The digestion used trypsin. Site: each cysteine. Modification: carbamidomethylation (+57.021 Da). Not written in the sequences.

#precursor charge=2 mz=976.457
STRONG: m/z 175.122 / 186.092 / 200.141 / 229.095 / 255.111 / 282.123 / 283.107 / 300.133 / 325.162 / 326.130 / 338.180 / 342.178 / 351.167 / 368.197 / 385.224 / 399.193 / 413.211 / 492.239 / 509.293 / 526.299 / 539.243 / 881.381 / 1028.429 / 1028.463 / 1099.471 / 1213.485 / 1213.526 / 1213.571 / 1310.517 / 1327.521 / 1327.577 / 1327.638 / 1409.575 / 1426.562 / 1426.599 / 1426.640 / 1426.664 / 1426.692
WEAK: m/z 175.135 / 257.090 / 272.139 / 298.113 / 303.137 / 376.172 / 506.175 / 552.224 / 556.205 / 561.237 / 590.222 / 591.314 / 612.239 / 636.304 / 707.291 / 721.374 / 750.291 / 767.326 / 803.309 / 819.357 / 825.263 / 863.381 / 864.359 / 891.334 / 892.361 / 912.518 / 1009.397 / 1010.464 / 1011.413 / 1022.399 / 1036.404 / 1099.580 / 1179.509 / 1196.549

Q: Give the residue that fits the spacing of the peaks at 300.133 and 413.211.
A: They sit 113.078 apart, and that matches leucine or isoleucine (L/I) (residue mass 113.084).

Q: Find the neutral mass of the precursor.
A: It is 1950.899 Da, since (m/z − 1.00728) × 2 gives that value.

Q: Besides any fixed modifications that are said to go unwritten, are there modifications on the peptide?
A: None to report.

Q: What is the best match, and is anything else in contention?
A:
1. ANNLIVNNAFNNNSNYR (prob. 0.99)

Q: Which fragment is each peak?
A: 175.12 [y1]; 338.18 [y2]; 539.24 [y4]; 767.33 [y6]; 881.38 [y7]; 1028.46 [y8]; 1099.47 [y9]; 1213.53 [y10]; 1327.58 [y11]; 1426.64 [y12]; 186.09 [b2]; 300.13 [b3]; 413.21 [b4]; 526.30 [b5]; 750.29 [y6-NH3]; 863.38 [y7-H2O]; 864.36 [y7-NH3]; 1010.46 [y8-H2O]; 1011.41 [y8-NH3]; 1196.55 [y10-NH3]; 1310.52 [y11-NH3]; 1409.58 [y12-NH3]; 282.12 [b3-H2O]; 283.11 [b3-NH3]; 721.37 [b7-H2O]; 272.14 [a3]; 229.10 [int NN]; 342.18 [int NNL]; 399.19 [int VNNA]